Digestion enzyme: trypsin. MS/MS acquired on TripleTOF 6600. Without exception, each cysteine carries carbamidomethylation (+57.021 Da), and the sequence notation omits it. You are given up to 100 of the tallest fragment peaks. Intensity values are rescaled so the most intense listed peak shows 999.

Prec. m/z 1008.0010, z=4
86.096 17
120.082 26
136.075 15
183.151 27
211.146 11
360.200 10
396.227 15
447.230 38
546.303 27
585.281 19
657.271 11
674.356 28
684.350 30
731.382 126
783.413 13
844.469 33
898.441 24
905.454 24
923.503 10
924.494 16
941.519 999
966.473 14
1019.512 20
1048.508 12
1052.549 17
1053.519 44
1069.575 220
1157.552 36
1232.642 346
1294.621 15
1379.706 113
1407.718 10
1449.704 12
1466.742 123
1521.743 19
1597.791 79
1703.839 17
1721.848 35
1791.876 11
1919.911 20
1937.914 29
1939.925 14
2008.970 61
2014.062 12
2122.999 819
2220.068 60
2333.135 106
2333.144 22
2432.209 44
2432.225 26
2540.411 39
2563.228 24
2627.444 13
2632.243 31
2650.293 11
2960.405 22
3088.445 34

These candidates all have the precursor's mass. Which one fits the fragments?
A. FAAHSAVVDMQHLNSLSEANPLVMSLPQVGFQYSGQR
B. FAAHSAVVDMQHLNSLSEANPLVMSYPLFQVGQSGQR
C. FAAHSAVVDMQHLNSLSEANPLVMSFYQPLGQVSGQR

FAAHSAVVDMQHLNSLSEANPLVMSFYQPLGQVSGQR, listed as C. Counting the matched b and y ions gives 23 for A, 24 for B and 32 for C.

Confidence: 99%
Peak identities:
y9: 941.519
b20: 2122.999
y11: 1232.642
y10: 1069.575
y7: 731.382
y13: 1466.742
y12: 1379.706
b22: 2333.135
y14: 1597.791
b19: 2008.970
b21: 2220.068
b23: 2432.209
y4: 447.230
b11: 1157.552
b16: 1721.848
b28: 3088.445
y8: 844.469
b25-H2O: 2632.243
b7: 684.350
b18: 1937.914
y6: 674.356
PL-CO internal: 183.151
y5: 546.303
imm(F): 120.082
b9: 898.441
b24: 2563.228
y16++: 905.454
b27: 2960.405
b18-H2O: 1919.911
b6: 585.281
b14: 1521.743
imm(L/I): 86.096
y10-NH3: 1052.549
b16-H2O: 1703.839
y9-NH3: 924.494
imm(Y): 136.075
ANPL internal: 396.227
b12: 1294.621
b8: 783.413
y13-NH3: 1449.704
PL internal: 211.146
b25: 2650.293
b33++: 1791.876
y3: 360.200
y9-H2O: 923.503